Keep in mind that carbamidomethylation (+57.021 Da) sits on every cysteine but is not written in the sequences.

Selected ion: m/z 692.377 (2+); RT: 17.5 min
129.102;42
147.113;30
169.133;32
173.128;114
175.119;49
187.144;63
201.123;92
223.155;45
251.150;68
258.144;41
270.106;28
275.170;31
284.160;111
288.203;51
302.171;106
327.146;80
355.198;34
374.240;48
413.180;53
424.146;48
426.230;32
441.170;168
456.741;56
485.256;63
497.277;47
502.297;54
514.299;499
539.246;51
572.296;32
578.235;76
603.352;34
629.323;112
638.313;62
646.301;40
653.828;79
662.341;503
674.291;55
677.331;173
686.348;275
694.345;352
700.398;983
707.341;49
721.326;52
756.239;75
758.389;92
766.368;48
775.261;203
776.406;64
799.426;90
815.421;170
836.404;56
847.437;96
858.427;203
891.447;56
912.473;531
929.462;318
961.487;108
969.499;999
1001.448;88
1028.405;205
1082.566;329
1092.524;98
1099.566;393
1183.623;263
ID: TVTLGPDPTGAVQK
Match confidence: 0.99
Modified residues: none
Calculated monoisotopic mass: 1382.7405 Da
Bonds covered: 11 of 13
Protein match: DNA-directed RNA polymerase subunit beta (PPAR00522_LOCUS4859, A0A7S0YCC4)
Protein positions: 947-960
Observed mass: 1382.739 Da
Residues whose order the peaks leave open: T1-V2, G10-A11
Identified fragments: 129.10 [y1-H2O]; 147.11 [y1]; 173.13 [a2]; 201.12 [b2]; 258.14 [y2-NH3]; 270.11 [internal GPD]; 275.17 [y2]; 284.16 [b3-H2O]; 302.17 [b3]; 374.24 [y3]; 456.74 [y9(2+)]; 485.26 [y10(2+)]; 502.30 [y5]; 539.25 [internal PDPTGA]; 603.35 [y6]; 700.40 [y7]; 815.42 [y8]; 912.47 [y9]; 969.50 [y10]; 1183.62 [y12]

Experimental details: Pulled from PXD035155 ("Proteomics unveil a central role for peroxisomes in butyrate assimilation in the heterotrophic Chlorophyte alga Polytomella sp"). The material is from Polytomella sp. SAG 198.80. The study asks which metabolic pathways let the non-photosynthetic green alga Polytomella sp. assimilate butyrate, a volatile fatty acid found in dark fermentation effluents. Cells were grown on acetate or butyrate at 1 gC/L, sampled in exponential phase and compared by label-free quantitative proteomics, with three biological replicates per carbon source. Sample details: strain: SAG 198.80; material: cells; medium: HBP medium with butyrate (1 gC/L); time: exponential growth phase. Digest: trypsin. The experiment used Q Exactive HF as its mass spectrometer.